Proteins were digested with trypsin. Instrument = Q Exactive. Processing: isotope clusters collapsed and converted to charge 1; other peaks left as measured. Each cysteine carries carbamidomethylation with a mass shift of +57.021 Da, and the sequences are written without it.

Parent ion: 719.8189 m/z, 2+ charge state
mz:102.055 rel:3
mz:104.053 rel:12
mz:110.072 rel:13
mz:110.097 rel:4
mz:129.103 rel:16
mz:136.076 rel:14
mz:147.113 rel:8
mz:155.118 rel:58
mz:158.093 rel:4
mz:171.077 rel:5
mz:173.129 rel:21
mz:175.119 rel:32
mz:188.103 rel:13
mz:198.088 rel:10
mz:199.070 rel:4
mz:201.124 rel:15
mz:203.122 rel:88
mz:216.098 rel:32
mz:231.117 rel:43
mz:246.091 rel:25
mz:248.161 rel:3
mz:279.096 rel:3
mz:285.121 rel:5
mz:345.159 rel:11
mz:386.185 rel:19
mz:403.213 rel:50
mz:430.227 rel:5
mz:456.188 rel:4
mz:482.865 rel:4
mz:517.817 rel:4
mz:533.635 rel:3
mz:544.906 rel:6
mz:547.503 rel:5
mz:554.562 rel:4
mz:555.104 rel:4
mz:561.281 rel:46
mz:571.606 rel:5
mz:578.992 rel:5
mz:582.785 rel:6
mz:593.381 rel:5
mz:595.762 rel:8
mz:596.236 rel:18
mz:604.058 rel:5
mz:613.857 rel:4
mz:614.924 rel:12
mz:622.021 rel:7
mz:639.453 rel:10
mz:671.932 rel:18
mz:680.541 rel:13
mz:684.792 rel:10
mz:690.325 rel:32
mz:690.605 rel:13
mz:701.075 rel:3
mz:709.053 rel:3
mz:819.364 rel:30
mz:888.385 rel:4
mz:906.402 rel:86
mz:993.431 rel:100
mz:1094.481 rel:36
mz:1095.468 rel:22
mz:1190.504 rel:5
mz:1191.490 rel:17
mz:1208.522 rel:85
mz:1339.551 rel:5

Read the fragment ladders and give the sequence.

With m/z 719.8189 and charge 2+, the precursor has a neutral mass of 1437.623 Da.

Beginning at water plus a proton (19.018), read the y ions from the C-terminus:
y1 175.119: +156.101 = R
y3 403.213: +228.094 = a gap (could be D + L/I, or E + V, or M + P, or N + N, in either order)
y5 561.281: +158.068 = a gap (could be A + S, or G + T, in either order)
y6 690.325: +129.044 = E
y7 819.364: +129.039 = E
y8 906.402: +87.038 = S
y9 993.431: +87.029 = S
y10 1094.481: +101.050 = T
y11 1208.522: +114.041 = N
y12 1339.551: +131.029 = M
From the end of the y ladder to the whole peptide (MH+): 99.08 = V

b series, read from the N-terminus, beginning at a proton (1.007):
b2 231.117: +230.110 = a gap (could be E + T, or M + V, in either order)
b3 345.159: +114.042 = N

That gives VMNTSSEE<gap 158.068><gap 228.094>R; these steps do not settle the rest.

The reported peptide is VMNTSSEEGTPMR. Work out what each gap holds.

158.068: GT, 158.069 by calculation
228.094: PM, 228.093 by calculation
Calculated mass 1437.623 Da; observed 1437.623 Da.

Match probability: 0.99
Assigned peaks: 102.06 immonium E, 104.05 immonium M, 158.09 y_1-NH3, 175.12 y_1, 188.10 NT-CO internal, 198.09 NT-H2O internal, 203.12 a_2, 216.10 NT internal, 231.12 b_2, 246.09 MN internal, 345.16 b_3, 386.19 y_3-NH3, 403.21 y_3, 561.28 y_5, 595.76 y_11-H2O++, 690.33 y_6, 819.36 y_7, 888.39 y_8-H2O, 906.40 y_8, 993.43 y_9, 1094.48 y_10, 1190.50 y_11-H2O, 1191.49 y_11-NH3, 1208.52 y_11, 1339.55 y_12